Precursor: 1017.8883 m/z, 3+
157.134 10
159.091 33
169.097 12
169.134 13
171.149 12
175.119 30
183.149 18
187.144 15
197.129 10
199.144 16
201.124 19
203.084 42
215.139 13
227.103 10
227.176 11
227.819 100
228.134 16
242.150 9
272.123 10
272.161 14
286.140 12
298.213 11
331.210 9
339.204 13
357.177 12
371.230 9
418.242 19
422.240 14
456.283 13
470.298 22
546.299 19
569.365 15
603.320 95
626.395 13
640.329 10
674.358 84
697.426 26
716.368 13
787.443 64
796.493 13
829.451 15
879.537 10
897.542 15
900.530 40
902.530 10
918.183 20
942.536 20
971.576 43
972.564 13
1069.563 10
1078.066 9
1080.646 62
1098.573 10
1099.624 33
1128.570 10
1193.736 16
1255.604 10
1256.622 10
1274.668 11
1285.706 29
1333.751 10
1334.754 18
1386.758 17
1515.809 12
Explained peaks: 175.119 (y1 +R); 331.210 (y3 +GV); 418.242 (y4 +S); 546.299 (y5 +Q); 603.320 (y6 +G); 674.358 (y7 +A); 787.443 (y8 +L); 900.530 (y9 +L); 971.576 (y10 +A); 1099.624 (y11 +Q); 1285.706 (y12 +W); 1386.758 (y13 +T); 1515.809 (y14 +E); 1078.066 (y21(2+)); 199.144 (b2 +VV); 298.213 (b3 +V); 456.283 (b5 +TG); 569.365 (b6 +I); 626.395 (b7 +G); 697.426 (b8 +A); 796.493 (b9 +V); 897.542 (b10 +T); 1069.563 (y21-17(2+)); 879.537 (b10-18); 171.149 (a2); 201.124 (internal VT); 227.176 (internal LL); 228.134 (internal GIG); 242.150 (internal IGA); 272.161 (internal TGI); 339.204 (internal PLGA); 371.230 (internal VTGI); 159.091 (imm. W)
Hits:
1. VVVTGIGAVTPLGATAEETWQALLAGQSGVR (99%)
Molecular formula: C135H223N37O43
Precursor mass error: +1.0 ppm
Intensity explained: 58%
Bond coverage: 21 of 30
Measured neutral mass: 3050.643 Da
Residues the ladder does not order: T4-G5, P11-E17, G29-V30

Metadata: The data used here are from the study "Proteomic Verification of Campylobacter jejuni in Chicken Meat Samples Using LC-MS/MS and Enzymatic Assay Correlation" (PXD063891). Recorded for this sample: material: bacterial colonies isolated from retail chicken meat; medium: selective agar, microaerobic, 37 °C; extract: whole-cell lysate, in-gel trypsin digest. Proteins were digested with trypsin. Mass spectrometer: Orbitrap Exploris 240.